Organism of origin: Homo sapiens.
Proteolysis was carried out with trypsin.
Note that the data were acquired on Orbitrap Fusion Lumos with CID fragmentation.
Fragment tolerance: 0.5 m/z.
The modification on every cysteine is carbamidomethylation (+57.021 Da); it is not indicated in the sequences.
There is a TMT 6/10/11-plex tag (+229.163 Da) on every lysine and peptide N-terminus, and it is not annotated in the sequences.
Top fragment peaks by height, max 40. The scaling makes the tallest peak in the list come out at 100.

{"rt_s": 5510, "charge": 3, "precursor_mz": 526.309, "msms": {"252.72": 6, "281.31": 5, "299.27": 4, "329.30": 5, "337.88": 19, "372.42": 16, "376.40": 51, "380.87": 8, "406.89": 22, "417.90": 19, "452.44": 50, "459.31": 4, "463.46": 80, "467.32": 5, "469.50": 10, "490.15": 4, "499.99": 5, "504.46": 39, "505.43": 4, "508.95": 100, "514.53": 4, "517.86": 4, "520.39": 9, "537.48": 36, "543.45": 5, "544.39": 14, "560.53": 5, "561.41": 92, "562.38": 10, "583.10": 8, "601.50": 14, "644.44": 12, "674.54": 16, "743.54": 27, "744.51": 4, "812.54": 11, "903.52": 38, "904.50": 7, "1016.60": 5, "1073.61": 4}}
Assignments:
376.40,y1
504.46,y2
252.72,y2²⁺
561.41,y3
281.31,y3²⁺
674.54,y4
337.88,y4²⁺
417.90,y5²⁺
467.32,y6²⁺
644.44,b4
743.54,b5
372.42,b5²⁺
903.52,b6
452.44,b6²⁺
1016.60,b7
508.95,b7²⁺
1073.61,b8
537.48,b8²⁺
601.50,b9²⁺
543.45,y3-H2O
544.39,y3-NH3
499.99,b7-H2O²⁺
520.39,prec-H2O³⁺
505.43,y2 M+1
562.38,y3 M+1
744.51,b5 M+1
904.50,b6 M+1
Likeliest peptide: TLAEVCLGQK (confidence 99%)
Mods: only the fixed ones; Chemical formula: C63[13C]8H123N15[15N]2O20S; Theoretical neutral mass: 1575.9060 Da; Matched intensity: 78%; Source protein: Desmoglein-2 (DSG2, Q14126); Neutral mass: 1575.905 Da; Order taken from the database: T1-E4